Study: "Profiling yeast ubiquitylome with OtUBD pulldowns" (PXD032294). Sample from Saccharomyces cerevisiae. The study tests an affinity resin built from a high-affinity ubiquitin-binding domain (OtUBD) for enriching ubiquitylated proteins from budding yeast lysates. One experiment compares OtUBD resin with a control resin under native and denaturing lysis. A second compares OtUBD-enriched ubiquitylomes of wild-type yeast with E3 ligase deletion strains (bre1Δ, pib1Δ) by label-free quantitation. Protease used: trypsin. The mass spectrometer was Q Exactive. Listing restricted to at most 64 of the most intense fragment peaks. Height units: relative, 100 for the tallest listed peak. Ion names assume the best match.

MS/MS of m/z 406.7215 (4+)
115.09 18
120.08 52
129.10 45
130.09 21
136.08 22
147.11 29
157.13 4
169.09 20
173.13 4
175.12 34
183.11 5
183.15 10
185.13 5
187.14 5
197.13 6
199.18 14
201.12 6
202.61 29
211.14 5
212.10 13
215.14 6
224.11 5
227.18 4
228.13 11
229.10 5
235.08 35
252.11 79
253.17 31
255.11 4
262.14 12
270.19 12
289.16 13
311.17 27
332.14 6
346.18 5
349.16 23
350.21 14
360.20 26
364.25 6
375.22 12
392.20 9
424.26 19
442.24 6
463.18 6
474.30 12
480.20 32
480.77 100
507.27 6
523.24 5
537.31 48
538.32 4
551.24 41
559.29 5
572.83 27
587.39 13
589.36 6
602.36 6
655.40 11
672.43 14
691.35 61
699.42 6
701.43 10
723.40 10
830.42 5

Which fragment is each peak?
120.08 is F immonium, 157.13 is internal AI-CO, 175.12 is y1, 185.13 is internal AI, 199.18 is internal II-CO, 224.11 is a2, 227.18 is internal II, 229.10 is internal PM, 235.08 is b2-NH3, 252.11 is b2, 270.19 is internal IR, 289.16 is y2, 332.14 is b3-NH3, 346.18 is y6^2+, 349.16 is b3, 360.20 is y3, 463.18 is b4-NH3, 480.20 is b4, 480.77 is y8^2+, 507.27 is y4, 523.24 is a5, 537.31 is y9^2+, 551.24 is b5, 559.29 is b10^2+, 572.83 is y10^2+, 691.35 is y6, 830.42 is y7-NH3

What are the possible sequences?
NHPMAIIRPSFANR 90%